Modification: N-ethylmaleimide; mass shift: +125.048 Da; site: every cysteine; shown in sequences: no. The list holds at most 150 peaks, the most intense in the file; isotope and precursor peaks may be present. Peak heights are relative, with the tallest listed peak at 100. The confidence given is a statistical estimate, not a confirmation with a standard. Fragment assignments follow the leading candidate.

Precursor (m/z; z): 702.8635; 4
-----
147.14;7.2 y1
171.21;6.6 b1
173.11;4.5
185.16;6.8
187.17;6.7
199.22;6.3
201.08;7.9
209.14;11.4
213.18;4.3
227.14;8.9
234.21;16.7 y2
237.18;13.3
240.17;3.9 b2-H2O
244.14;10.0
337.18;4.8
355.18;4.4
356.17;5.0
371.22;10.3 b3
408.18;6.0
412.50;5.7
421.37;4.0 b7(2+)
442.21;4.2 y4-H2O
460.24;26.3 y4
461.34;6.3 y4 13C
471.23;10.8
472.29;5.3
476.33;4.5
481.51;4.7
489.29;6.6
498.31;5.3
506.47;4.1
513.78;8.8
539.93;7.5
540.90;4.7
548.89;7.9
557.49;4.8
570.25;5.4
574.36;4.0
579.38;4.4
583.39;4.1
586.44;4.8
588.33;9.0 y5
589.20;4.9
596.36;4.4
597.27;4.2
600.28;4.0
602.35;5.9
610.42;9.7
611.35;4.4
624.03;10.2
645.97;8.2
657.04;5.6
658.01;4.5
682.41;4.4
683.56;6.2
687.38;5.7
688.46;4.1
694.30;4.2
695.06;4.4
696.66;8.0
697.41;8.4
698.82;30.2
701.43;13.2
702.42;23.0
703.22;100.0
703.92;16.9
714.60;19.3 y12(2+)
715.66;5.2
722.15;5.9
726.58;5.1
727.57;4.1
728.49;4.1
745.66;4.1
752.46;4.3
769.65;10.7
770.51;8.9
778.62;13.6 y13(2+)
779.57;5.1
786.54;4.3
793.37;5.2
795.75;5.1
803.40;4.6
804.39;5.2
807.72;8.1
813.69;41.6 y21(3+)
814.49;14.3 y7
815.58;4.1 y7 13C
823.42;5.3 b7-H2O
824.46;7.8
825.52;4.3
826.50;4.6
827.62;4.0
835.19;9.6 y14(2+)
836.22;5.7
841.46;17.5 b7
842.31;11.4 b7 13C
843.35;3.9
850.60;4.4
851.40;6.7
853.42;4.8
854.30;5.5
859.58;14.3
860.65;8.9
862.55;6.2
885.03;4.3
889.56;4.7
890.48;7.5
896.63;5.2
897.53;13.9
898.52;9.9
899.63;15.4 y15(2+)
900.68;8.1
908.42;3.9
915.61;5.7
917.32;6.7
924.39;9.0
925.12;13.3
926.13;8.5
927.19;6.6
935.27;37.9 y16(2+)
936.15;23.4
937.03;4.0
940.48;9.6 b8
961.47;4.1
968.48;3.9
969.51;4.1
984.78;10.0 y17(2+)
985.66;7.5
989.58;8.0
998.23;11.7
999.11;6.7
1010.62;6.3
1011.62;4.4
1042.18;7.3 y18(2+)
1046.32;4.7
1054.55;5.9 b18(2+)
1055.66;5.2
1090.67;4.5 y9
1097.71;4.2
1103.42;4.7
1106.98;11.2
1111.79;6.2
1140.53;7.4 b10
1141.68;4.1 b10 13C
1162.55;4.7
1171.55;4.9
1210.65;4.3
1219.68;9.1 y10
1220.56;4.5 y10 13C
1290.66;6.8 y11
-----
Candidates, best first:
1. [Acetyl]-KSLPEEDVAEIQHAEEFLIKPESK (more likely than not, 70%)
Neutral mass: 2807.425 Da

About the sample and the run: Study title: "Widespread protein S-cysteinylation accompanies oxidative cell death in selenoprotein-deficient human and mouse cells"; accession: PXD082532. The study's record names Homo sapiens and Mus musculus. Digestion protease: trypsin. MS/MS on Orbitrap Fusion Lumos, fragmentation by HCD. Low-resolution MS/MS; allow 0.5 m/z on fragment masses.